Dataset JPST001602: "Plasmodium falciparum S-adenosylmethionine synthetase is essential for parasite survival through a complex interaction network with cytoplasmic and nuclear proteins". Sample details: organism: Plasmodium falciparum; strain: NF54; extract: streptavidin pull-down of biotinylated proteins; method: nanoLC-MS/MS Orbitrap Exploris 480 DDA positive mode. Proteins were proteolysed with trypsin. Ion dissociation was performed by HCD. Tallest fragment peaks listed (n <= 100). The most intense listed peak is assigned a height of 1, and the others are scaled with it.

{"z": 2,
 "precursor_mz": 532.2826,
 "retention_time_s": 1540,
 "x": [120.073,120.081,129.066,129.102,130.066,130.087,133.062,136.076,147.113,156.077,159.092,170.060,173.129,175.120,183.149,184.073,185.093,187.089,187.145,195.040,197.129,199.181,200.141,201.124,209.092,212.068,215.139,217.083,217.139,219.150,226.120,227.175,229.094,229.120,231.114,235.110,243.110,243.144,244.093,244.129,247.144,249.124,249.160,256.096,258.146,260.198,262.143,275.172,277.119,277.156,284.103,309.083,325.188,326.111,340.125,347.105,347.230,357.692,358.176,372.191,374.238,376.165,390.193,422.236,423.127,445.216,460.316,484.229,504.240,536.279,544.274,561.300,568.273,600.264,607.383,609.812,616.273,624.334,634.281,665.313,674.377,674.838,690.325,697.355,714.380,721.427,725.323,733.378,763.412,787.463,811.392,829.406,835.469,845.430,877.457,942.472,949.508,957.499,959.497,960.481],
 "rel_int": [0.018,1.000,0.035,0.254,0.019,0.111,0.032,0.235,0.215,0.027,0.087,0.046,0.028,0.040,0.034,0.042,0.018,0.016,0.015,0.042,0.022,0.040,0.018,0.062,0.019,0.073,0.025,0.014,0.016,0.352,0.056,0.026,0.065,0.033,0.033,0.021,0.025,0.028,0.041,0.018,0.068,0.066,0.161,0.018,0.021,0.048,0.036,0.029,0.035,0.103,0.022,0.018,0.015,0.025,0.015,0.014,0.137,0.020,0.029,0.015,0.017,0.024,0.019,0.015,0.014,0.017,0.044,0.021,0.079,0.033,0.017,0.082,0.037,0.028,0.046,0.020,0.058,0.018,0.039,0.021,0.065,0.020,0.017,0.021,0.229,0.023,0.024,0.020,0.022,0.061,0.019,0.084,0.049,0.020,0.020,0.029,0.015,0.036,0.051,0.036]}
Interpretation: NNNNFISLK
Assignment confidence: firm
Elemental formula: C46H74N14O15 | Theoretical neutral mass: 1062.5458 Da | Error: +4.5 ppm | Intensity explained: 37% | Neutral mass: 1062.551 Da | Stretches of unproven order: none
Peak labels:
* 120.08 = imm. F
* 129.10 = y1-H2O
* 130.09 = y1-NH3
* 147.11 = y1
* 212.07 = b2-NH3
* 229.09 = b2
* 260.20 = y2
* 326.11 = b3-NH3
* 347.23 = y3
* 376.17 = internal NNF
* 460.32 = y4
* 607.38 = y5
* 721.43 = y6
* 835.47 = y7
* 949.51 = y8